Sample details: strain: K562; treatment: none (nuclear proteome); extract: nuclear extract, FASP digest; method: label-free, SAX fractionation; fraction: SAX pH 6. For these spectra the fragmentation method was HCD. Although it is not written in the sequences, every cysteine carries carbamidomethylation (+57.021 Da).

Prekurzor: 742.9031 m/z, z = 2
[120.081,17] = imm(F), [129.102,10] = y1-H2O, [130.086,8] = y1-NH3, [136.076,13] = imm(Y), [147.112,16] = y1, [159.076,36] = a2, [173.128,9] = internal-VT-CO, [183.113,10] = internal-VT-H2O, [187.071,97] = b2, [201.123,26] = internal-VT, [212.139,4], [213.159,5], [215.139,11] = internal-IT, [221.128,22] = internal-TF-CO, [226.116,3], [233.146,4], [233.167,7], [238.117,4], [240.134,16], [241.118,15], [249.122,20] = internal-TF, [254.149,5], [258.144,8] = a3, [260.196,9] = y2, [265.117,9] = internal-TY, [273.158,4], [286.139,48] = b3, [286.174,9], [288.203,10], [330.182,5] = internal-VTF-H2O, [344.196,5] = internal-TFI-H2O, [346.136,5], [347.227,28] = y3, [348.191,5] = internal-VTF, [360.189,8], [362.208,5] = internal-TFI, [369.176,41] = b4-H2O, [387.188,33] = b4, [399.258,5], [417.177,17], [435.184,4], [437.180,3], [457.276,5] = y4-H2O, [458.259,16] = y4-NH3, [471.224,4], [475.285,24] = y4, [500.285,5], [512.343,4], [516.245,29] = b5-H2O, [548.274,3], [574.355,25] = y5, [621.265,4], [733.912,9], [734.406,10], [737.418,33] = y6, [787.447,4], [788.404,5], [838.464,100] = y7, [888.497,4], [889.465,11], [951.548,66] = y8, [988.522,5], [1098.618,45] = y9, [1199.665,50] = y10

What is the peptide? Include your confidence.
DAVTFITYVQSLK
How sure: very high, 99%